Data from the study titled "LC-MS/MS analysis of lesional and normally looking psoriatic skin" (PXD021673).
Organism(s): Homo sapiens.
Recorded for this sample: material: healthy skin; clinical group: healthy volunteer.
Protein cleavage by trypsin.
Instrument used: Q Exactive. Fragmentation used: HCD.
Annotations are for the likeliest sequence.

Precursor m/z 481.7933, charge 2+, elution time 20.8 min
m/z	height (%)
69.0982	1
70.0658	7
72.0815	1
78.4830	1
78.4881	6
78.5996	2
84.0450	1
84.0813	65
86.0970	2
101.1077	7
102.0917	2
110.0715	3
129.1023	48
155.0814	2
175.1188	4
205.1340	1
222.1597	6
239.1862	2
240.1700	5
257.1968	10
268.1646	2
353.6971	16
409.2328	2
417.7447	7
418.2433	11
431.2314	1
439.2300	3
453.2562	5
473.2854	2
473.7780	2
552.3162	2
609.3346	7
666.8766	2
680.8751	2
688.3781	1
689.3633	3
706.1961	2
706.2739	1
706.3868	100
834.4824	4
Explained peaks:
m/z 175.1188: y1
m/z 439.2300: y3
m/z 552.3162: y4
m/z 609.3346: y5
m/z 706.3868: y6
m/z 353.6971: y6++
m/z 834.4824: y7
m/z 417.7447: y7++
m/z 257.1968: b2
m/z 688.3781: y6-H2O
m/z 689.3633: y6-NH3
m/z 409.2328: y7-NH3++
m/z 239.1862: b2-H2O
m/z 240.1700: b2-NH3
m/z 101.1077: a1
m/z 155.0814: int(PG)
m/z 268.1646: int(PGI)
m/z 431.2314: int(PGIY)
m/z 70.0658: immonium P
m/z 84.0813: immonium K-NH3
m/z 86.0970: immonium L/I
First choice: KKPGIYTR
Probability correct: 0.99
Modifications: none
Matched intensity: 72%
Backbone bonds with an ion: 6 of 7
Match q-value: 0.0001
Species: Homo sapiens
Measured neutral mass: 961.572 Da